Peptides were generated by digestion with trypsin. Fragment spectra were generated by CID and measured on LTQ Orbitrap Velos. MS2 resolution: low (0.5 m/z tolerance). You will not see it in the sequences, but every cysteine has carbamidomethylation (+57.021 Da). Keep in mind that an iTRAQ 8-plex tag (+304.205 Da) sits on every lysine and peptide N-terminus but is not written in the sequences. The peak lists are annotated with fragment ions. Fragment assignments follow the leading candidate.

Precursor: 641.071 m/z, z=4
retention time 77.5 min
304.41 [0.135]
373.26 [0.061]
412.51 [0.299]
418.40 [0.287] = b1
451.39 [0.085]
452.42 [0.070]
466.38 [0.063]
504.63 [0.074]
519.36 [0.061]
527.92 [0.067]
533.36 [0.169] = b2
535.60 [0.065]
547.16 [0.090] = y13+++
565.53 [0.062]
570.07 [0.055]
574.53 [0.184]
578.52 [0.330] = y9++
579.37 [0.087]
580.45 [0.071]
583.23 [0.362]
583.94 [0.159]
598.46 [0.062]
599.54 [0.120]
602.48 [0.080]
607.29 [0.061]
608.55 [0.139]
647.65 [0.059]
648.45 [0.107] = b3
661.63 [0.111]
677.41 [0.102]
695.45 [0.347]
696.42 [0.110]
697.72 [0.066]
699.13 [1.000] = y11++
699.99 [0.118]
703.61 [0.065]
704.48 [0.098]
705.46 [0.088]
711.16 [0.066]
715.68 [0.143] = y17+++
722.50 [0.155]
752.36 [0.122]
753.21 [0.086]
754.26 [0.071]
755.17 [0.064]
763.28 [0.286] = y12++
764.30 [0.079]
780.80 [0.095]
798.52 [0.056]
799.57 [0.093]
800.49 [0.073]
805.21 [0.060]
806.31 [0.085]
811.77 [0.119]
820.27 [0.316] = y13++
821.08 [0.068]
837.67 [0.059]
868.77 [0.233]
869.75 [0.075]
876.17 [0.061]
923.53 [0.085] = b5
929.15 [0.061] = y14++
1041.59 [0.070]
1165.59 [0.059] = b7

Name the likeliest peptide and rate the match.
LDDGW[+31.9898]NQIQFNLSDFTRR [strong]

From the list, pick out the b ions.
b1, b2, b3, b5 and b7.

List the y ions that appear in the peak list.
y9, y11, y12, y13, y14 and y17.

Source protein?
Cilia- and flagella-associated protein 20 (Cfap20, Q499T7, Rattus norvegicus), residues 125 to 142; it is shared, with other genes numbering 1.

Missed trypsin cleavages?
1, namely after R17.